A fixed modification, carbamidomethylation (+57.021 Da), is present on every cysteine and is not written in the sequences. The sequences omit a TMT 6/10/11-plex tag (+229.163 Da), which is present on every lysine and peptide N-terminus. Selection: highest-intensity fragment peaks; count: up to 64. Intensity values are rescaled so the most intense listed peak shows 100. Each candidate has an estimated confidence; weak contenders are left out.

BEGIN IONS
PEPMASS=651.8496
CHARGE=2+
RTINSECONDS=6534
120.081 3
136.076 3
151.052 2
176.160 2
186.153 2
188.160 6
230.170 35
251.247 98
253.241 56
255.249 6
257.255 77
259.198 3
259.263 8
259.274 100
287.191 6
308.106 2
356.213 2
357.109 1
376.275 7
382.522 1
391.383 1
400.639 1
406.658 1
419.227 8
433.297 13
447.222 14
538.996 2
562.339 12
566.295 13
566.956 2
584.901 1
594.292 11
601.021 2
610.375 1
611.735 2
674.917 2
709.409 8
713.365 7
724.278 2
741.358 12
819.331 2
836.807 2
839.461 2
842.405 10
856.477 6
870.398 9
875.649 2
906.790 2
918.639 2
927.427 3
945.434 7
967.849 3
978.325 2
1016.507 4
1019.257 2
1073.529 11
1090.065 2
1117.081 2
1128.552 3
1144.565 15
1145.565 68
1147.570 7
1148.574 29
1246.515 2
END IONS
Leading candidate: GCFFEGK
Assignment confidence: 99%
Theoretical neutral mass: 1301.6844 Da
Explained intensity: 25%
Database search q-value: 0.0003
From protein: Uncharacterized protein (MGAL_10B000673, A0A8B6FIQ1)
Taxon: Mytilus galloprovincialis
Residues the ladder does not order: none
Matched peaks: [(230.170, "cleaved tag"), (447.222, "b(2)"), (433.297, "y(2)"), (566.295, "a(3)"), (741.358, "b(4)"), (562.339, "y(3)"), (594.292, "b(3)"), (842.405, "a(5)"), (870.398, "b(5)"), (419.227, "a(2)"), (709.409, "y(4)"), (713.365, "a(4)"), (376.275, "y(1)"), (856.477, "y(5)"), (287.191, "b(1)"), (1016.507, "y(6)"), (927.427, "b(6)"), (120.081, "imm F"), (259.198, "a(1)")]

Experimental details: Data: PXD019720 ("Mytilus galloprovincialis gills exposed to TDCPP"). Species: Mytilus galloprovincialis. Experimental condition: run type: fraction series; material: gills; mixed conditions: control, solvent control (acetone) and TDCPP 10 µg/L at 7 and 28 days; extract: high pH reversed-phase peptide fraction; fraction: fraction 6. Proteins were cut into peptides with trypsin. Acquired on LTQ Orbitrap Elite.